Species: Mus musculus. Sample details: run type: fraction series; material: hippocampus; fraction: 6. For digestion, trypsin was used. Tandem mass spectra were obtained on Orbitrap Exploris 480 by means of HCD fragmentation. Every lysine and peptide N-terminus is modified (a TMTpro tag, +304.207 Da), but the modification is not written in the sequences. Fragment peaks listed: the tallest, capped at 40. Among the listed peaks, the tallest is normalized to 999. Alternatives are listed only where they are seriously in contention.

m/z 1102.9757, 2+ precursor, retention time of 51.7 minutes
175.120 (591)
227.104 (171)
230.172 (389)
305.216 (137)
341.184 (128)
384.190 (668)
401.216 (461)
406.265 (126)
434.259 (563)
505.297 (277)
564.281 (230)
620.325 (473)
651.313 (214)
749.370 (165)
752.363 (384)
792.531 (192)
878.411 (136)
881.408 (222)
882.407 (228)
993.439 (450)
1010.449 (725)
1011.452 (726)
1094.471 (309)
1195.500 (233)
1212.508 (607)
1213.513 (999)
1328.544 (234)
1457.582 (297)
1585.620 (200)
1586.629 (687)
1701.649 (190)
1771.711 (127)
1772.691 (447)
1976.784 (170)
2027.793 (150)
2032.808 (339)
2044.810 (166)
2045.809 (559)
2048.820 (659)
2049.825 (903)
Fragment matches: 175.12 = y1 | 227.10 = int. PE | 305.22 = whole tag | 384.19 = y3-NH3 | 401.22 = y3 | 406.27 = a1 | 434.26 = b1 | 505.30 = b2 | 564.28 = y4 | 620.33 = b3 | 651.31 = y5 | 749.37 = b4 | 752.36 = y6 | 878.41 = b5 | 881.41 = y7 | 882.41 = y7 isotope | 993.44 = b6 | 1010.45 = y8 | 1011.45 = y8 isotope | 1195.50 = b8 | 1212.51 = y10 | 1585.62 = y13
Putative peptide: EADEEDSDEETSYPER
Probability correct: 0.99
Theoretical neutral mass: 2203.9202 Da
Mass error: +7.6 ppm
Explained intensity: 53%
Cleavages seen: 13 of 15
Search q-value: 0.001
Source protein: Mitochondrial transcription rescue factor 1 (Mtres1, Q9CQF4)
Precursor neutral mass: 2203.937 Da
Stretches of unproven order: S7-D8, P14-E15